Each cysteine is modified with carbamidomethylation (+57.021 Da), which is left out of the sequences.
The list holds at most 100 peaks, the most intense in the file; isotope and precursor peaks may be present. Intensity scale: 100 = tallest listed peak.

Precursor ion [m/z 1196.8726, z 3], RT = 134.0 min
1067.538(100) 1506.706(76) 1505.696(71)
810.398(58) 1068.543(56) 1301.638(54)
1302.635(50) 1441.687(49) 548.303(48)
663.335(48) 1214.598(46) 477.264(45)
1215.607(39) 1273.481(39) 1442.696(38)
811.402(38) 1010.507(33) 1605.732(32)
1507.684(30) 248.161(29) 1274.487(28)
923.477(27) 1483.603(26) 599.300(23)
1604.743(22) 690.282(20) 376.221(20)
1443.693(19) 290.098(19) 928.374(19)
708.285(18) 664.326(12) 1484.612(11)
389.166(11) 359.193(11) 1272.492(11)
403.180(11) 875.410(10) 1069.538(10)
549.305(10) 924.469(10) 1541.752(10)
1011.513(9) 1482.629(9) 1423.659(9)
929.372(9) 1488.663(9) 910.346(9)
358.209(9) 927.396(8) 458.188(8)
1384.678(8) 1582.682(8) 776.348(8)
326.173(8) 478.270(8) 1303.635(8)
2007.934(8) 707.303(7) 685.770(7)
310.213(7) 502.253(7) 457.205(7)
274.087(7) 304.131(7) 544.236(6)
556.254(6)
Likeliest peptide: AAAN[Deamidated]ESYGYTEDPIVSSDIVGM[Oxidation]SFGSLFDATQTK - favoured
Measured neutral mass: 3587.596 Da
Labelled peaks:
1067.538 y10
1506.706 y14 isotope
1505.696 y14
810.398 y7
1068.543 y10 isotope
1301.638 y12
1302.635 y12 isotope
1441.687 y14-CH4SO
548.303 y5
663.335 y6
1214.598 y11
477.264 y4
1215.607 y11 isotope
1273.481 b12
1442.696 y14-CH4SO isotope
811.402 y7 isotope
1010.507 y9
1605.732 y15 isotope
248.161 y2
1274.487 b12 isotope
923.477 y8
1483.603 b14
599.300 y11-NH3++
1604.743 y15
690.282 b7-H2O
376.221 y3
1443.693 y14-CH4SO 2nd isotope
290.098 internal-SSD
928.374 b9
708.285 b7
1484.612 b14 isotope
389.166 internal-VSSD
359.193 y3-NH3
403.180 internal-SSDI
1069.538 y10 2nd isotope
549.305 y5 isotope
1011.513 y9 isotope
929.372 b9 isotope
1488.663 y14-NH3
910.346 b9-H2O
358.209 y3-H2O
458.188 b5
1384.678 y13-CH4SO
1582.682 b15
326.173 internal-DPI
478.270 y4 isotope
1303.635 y12 2nd isotope
310.213 internal-PIV
304.131 internal-VGM[Oxidation]

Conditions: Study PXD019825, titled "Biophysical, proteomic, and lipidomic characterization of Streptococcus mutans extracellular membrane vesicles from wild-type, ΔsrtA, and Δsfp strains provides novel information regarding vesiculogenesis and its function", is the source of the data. Taxon: Streptococcus mutans serotype C. The sample: material: cytoplasmic membrane; medium: Terleckyj defined medium; genotype: sfp deletion. Proteins were cut into peptides with trypsin. The mass spectrometer used for acquisition was Q Exactive HF.